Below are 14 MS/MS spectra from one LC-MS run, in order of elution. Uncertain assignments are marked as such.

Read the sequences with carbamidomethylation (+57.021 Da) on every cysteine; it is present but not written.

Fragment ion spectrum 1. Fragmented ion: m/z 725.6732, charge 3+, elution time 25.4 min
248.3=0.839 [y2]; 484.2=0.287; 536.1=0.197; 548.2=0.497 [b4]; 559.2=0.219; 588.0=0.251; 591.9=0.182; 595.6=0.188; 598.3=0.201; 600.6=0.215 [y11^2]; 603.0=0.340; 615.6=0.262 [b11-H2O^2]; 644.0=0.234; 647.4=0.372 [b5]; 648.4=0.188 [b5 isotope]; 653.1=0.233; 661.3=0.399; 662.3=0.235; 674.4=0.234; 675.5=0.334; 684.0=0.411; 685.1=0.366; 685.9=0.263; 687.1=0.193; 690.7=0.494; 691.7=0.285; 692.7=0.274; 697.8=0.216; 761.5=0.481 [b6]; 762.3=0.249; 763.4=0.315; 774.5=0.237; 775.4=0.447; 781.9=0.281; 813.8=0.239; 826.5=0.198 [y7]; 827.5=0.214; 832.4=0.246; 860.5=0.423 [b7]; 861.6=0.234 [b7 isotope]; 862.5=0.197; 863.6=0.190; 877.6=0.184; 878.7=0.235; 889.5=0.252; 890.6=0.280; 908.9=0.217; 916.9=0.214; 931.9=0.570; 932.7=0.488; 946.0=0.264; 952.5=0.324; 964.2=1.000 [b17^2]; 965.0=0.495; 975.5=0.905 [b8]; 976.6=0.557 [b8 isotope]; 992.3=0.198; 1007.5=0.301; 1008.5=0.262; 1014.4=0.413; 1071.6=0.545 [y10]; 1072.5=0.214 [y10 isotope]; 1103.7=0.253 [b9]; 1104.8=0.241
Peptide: FREDVNVDKGSTSQM(ox)TDTK via the M+1 peak (very high, 99%)
Molecular formula: C88H144N26O36S
Bond coverage: 8 of 18
Neutral mass: 2173.998 Da (M+1 peak)

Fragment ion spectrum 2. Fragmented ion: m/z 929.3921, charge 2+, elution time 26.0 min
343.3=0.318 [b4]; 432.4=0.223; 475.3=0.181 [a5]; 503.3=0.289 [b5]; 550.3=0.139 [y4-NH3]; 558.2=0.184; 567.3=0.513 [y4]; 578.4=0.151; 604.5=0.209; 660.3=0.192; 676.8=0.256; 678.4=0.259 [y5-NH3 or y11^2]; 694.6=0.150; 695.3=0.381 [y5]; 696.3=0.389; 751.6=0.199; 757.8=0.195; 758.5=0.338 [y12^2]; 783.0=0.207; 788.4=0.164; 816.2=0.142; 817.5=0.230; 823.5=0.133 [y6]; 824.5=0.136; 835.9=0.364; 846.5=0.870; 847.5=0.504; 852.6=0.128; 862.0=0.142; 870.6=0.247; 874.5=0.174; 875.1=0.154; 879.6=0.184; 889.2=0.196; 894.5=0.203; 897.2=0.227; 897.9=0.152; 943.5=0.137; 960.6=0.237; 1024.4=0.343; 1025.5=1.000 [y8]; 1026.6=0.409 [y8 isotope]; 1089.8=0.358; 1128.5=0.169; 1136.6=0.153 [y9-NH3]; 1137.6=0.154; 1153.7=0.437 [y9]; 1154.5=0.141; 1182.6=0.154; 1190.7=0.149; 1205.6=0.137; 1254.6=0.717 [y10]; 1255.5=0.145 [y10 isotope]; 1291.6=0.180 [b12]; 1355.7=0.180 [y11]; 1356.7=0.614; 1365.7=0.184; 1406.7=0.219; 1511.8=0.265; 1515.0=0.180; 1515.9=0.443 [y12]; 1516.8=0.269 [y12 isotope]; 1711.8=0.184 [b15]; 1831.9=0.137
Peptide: GEGVCTTQN(deam)SQQCM(ox)LK (very low, 35%) or GEGVCTTQ(deam)NSQQCM(ox)LK (very low, 25%) or GEGVCTTQNSQQ(deam)CM(ox)LK (very low, 20%) or GEGVCTTQNSQ(deam)QCM(ox)LK (very low, 15%)
Neutral mass: 1856.770 Da

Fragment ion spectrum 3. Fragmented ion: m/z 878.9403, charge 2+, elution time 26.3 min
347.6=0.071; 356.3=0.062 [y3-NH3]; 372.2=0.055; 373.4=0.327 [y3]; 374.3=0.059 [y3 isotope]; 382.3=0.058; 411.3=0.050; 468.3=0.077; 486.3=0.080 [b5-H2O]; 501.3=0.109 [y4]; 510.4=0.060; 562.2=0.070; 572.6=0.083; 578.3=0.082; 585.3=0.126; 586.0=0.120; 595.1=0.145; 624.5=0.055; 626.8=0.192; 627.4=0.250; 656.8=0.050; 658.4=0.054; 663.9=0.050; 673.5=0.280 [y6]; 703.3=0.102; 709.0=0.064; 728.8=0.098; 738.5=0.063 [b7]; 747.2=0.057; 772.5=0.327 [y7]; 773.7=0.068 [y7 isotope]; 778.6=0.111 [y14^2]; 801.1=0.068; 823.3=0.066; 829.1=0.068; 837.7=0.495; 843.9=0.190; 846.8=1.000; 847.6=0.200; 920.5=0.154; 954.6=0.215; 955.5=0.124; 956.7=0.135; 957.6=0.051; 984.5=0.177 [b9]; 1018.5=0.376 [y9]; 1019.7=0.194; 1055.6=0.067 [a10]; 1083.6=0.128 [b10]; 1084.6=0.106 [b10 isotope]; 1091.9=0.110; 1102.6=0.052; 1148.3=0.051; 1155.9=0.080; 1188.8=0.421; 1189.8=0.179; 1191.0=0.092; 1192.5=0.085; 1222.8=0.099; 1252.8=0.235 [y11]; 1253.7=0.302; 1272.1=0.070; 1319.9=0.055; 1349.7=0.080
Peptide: SLSSEPHM(ox)VVTAQPTR via the M+1 peak (very high, 99%)
Molecular formula: C73H122N22O26S
Bond coverage: 7 of 15
Neutral mass: 1755.866 Da (M+1 peak)

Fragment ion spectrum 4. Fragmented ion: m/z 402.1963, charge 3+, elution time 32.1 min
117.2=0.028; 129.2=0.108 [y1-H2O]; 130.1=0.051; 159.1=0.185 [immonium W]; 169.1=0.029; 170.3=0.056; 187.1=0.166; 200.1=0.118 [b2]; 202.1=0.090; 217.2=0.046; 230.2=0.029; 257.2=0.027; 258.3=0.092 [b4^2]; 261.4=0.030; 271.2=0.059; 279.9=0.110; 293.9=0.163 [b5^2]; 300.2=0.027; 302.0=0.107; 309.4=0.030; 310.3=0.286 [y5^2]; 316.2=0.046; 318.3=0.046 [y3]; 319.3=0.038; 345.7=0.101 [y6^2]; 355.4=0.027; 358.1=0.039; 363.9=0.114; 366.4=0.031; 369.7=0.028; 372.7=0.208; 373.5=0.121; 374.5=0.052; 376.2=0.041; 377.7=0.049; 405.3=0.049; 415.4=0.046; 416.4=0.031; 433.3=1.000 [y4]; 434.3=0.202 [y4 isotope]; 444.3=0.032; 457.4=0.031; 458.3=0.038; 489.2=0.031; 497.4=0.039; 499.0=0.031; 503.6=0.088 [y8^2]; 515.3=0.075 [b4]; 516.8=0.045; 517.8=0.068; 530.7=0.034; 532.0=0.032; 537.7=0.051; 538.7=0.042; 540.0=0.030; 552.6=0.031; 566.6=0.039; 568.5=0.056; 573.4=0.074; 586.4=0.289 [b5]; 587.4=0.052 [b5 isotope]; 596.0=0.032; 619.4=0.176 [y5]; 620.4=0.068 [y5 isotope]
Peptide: AKWEAWN(deam)GNK (very high, 98%)
Molecular formula: C55H77N15O16
Bond coverage: 5 of 9
Neutral mass: 1203.567 Da

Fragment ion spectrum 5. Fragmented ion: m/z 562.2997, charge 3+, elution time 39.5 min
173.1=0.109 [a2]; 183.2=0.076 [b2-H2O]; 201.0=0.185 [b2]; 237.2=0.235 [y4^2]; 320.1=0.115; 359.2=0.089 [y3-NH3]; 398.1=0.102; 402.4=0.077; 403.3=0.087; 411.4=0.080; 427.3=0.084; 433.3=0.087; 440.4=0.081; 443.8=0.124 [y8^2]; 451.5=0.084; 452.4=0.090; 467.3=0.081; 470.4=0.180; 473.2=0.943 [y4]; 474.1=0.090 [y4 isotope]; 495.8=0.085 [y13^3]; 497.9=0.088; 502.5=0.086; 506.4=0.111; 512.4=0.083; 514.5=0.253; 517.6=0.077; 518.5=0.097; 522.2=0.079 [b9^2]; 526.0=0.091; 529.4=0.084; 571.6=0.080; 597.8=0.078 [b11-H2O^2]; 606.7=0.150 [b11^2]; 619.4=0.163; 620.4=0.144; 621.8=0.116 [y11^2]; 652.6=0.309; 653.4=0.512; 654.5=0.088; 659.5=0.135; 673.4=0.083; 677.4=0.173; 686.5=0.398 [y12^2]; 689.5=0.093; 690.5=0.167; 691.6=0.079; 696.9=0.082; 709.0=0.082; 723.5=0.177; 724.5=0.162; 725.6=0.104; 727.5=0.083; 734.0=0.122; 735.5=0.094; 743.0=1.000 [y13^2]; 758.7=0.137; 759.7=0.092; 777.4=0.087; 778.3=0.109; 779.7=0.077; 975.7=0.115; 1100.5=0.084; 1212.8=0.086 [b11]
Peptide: SLIEQEVKN(deam)GIPSNR (high, 95%)
Molecular formula: C71H121N21O26
Bond coverage: 6 of 14
Neutral mass: 1683.877 Da

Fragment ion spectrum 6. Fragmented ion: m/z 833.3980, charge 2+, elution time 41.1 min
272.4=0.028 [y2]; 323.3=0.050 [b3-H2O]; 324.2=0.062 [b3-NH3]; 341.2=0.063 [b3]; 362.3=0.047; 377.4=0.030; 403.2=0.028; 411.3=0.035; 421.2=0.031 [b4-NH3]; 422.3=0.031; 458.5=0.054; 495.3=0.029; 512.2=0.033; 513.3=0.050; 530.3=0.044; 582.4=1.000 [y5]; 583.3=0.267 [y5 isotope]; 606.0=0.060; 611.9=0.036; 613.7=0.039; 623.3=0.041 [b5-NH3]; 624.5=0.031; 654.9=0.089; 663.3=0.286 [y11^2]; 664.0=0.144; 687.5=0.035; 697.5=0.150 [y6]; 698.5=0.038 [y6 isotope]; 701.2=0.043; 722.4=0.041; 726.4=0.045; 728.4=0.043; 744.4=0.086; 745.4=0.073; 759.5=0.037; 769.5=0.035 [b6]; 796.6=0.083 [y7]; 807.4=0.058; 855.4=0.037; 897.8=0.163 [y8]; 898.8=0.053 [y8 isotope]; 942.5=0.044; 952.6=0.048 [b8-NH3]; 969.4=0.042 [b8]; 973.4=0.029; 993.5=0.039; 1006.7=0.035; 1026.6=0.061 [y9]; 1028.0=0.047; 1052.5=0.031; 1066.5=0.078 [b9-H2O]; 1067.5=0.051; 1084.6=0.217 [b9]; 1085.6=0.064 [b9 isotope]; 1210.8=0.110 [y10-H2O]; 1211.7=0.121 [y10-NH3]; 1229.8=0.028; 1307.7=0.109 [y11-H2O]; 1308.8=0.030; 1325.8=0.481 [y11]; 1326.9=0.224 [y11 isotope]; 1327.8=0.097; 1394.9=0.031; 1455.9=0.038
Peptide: NPEPW(ox)ETVDPNVPR (moderate, 70%)
Neutral mass: 1664.781 Da

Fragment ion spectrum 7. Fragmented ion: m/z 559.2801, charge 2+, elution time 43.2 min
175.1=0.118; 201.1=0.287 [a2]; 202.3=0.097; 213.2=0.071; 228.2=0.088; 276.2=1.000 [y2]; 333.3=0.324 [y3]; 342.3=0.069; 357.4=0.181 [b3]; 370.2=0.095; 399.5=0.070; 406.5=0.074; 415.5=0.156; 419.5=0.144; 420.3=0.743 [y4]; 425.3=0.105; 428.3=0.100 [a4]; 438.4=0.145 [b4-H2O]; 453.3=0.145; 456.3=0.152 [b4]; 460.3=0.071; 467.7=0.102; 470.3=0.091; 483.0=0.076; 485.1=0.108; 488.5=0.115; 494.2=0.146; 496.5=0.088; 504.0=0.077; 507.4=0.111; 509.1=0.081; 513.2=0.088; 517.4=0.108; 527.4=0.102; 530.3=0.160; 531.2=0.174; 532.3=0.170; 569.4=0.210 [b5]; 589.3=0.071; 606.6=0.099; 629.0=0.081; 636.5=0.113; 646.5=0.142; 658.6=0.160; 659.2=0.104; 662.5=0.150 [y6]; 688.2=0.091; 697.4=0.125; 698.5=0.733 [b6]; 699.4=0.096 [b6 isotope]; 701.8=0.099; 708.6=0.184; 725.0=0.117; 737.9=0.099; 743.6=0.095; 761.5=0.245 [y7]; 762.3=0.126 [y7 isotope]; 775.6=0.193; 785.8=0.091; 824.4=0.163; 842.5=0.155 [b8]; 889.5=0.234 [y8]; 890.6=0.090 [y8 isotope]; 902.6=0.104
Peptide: DIKVIQ(deam)SGPC (very high, 98%)
Molecular formula: C47H80N12O17S
Bond coverage: 7 of 9
Neutral mass: 1116.546 Da

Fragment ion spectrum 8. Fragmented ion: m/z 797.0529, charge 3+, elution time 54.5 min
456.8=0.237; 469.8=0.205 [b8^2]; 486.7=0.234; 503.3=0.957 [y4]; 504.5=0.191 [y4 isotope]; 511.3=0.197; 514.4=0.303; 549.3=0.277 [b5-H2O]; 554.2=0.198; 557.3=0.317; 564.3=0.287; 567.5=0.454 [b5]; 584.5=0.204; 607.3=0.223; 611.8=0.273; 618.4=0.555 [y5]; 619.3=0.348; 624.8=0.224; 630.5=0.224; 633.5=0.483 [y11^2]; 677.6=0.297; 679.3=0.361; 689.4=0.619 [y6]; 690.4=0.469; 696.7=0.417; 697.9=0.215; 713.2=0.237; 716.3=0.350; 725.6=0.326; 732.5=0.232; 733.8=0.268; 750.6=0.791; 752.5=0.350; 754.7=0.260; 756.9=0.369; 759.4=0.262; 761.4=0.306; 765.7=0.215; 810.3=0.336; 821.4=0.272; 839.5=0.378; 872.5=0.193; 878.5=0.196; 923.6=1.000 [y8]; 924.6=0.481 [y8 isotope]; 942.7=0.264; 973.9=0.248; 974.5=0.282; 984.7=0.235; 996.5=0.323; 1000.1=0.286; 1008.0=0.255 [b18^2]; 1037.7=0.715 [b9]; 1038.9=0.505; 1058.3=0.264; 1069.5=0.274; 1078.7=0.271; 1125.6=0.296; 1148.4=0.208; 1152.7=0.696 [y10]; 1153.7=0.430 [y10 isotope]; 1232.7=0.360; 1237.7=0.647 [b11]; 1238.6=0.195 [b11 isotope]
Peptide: YAFGQEKNVSLNN(deam)FSADQVTR (low, 60%) or YAFGQEKNVSLN(deam)NFSADQVTR (very low, 30%) or YAFGQEKN(deam)VSLNNFSADQVTR (very low, 5%)
Neutral mass: 2388.137 Da

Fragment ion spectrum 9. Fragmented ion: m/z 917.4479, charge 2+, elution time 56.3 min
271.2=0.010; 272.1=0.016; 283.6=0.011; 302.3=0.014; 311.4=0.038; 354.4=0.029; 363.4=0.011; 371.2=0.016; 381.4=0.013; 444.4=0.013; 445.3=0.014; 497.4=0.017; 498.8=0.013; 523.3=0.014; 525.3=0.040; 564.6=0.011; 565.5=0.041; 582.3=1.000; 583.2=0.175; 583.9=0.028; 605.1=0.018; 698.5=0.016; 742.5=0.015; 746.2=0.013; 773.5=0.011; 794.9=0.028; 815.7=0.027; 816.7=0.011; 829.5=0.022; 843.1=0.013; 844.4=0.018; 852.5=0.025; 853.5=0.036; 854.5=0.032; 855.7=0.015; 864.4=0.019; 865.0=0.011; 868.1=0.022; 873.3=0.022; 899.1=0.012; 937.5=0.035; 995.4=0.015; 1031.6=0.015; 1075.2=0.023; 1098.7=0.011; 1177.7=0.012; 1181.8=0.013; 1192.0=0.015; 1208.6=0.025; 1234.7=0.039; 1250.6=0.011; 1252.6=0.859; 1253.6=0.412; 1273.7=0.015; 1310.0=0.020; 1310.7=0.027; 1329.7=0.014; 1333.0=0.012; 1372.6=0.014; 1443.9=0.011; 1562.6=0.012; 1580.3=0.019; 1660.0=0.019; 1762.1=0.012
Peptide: no confident match
Neutral mass: 1832.881 Da

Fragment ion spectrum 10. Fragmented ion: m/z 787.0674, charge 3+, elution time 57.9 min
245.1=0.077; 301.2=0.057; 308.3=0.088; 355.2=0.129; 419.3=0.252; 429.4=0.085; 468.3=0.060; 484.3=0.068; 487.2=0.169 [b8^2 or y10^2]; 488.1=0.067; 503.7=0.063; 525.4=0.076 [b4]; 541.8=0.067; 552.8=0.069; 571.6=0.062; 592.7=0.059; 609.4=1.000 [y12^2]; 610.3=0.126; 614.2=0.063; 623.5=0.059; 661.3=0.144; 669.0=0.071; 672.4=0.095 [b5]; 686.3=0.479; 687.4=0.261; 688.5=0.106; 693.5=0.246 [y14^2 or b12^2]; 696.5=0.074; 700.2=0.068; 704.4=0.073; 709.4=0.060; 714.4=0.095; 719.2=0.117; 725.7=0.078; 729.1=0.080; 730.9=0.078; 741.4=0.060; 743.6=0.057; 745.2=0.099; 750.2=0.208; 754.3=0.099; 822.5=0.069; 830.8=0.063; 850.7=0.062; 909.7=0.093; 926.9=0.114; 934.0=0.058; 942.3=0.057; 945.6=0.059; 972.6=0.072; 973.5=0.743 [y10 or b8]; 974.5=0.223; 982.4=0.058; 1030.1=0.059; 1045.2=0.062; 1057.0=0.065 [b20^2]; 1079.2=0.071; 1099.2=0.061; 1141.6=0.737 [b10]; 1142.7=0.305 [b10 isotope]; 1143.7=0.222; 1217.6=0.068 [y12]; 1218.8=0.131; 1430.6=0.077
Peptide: KLWPFVSDPAPM(ox)PSSQAAVSAR via the M+1 peak (low, 60%)
Neutral mass: 2358.180 Da (M+1 peak)

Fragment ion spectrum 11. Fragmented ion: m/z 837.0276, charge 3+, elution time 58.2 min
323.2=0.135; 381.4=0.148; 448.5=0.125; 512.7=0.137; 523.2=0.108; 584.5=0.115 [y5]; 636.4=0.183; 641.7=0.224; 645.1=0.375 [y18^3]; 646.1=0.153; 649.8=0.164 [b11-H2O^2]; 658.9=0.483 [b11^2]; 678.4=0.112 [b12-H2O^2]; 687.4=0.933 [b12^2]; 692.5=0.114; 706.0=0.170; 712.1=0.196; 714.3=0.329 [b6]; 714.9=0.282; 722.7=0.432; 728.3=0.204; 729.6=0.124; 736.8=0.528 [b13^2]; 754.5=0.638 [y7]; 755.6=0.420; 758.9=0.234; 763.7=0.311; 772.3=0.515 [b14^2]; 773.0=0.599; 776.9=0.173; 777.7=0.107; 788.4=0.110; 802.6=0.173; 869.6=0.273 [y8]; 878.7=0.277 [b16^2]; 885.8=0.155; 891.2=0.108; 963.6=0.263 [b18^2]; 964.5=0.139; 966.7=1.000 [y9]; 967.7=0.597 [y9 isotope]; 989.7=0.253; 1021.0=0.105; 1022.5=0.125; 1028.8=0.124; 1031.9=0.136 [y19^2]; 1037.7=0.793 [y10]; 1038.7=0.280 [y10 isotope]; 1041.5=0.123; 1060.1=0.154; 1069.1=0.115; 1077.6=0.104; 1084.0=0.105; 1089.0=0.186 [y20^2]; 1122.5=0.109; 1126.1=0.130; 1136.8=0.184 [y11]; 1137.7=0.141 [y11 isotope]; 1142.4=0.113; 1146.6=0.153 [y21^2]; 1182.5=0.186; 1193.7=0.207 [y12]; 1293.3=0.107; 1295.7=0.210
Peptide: CGDDEDCFTGHGVAPDIGPIINK, carrying a sodium ion in place of a proton (+21.982 Da) at an undetermined site (high, 90%)
Neutral mass: 2508.061 Da

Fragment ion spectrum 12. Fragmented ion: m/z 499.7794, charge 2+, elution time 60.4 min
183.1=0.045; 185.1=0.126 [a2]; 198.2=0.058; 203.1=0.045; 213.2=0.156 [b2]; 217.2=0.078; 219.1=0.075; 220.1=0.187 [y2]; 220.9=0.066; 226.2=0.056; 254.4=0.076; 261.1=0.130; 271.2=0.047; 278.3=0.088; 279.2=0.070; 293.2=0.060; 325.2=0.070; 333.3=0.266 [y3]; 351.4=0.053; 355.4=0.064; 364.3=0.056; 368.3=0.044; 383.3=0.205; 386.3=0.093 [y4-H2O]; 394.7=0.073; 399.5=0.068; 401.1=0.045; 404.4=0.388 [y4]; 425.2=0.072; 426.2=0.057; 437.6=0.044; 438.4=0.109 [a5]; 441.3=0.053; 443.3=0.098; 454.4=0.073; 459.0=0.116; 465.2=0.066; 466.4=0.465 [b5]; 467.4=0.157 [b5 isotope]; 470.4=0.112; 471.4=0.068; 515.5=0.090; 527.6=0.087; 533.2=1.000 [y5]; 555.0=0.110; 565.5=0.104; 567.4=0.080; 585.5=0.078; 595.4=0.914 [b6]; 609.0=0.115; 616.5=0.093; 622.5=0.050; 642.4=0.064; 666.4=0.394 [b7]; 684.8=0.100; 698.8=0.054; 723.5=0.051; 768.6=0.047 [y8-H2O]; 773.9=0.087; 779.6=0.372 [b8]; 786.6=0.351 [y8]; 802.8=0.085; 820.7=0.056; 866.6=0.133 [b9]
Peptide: VLPGVEALSN (very high, 99%)
Molecular formula: C44H75N11O15
Bond coverage: 6 of 9
Neutral mass: 997.544 Da

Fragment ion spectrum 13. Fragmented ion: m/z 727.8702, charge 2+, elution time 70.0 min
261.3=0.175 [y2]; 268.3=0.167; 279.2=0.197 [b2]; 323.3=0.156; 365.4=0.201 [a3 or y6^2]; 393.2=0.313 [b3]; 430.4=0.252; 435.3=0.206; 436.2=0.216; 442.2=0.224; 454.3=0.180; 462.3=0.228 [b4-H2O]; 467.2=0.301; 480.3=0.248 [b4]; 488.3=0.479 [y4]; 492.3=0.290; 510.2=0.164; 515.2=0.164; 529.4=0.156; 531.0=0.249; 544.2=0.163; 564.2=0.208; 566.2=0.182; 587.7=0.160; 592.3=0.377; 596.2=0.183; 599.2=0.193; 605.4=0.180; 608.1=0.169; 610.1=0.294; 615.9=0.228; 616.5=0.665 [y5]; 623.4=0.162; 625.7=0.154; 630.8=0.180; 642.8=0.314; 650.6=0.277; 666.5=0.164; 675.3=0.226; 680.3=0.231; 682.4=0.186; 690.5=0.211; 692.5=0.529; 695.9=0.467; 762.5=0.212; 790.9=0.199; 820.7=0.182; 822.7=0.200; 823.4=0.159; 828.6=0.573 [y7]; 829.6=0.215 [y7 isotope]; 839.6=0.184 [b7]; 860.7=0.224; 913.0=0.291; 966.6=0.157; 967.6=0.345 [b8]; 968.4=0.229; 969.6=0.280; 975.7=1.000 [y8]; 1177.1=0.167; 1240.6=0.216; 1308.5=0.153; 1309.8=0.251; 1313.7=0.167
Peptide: N(deam)YNSFVLQNLNK (high, 85%) or NYN(deam)SFVLQNLNK (very low, 10%)
Molecular formula: C65H99N17O21
Bond coverage: 7 of 11
Neutral mass: 1453.726 Da

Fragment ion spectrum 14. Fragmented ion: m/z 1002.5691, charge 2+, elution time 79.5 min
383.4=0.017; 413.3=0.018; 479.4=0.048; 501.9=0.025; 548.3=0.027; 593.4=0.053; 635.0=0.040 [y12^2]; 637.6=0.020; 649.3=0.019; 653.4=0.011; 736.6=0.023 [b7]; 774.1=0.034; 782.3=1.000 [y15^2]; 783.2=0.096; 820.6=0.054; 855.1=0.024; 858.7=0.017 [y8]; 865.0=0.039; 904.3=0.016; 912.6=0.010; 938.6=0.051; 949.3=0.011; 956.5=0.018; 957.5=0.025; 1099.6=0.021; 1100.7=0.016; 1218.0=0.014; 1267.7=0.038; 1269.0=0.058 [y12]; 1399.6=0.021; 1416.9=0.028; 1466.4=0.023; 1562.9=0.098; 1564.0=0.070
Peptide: VELVPPTPAEIPTAIQ(deam)SLK (very low, 35%)
Neutral mass: 2003.124 Da

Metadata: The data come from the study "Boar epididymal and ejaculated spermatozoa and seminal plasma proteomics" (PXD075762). Source species: Sus scrofa domesticus. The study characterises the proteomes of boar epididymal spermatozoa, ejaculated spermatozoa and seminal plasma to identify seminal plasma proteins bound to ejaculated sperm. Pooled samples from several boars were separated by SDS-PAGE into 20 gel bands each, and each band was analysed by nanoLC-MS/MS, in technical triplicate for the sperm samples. Sample conditions: strain: Pietrain; material: epididymal spermatozoa; health: mature fertile; fraction: gel band 19; extract: SDS extraction, SDS-PAGE in-gel tryptic digest. Enzymatic digestion was performed using trypsin. Instrument used: LTQ Orbitrap Velos. Fragmentation used: CID. Fragment tolerance: 0.5 m/z.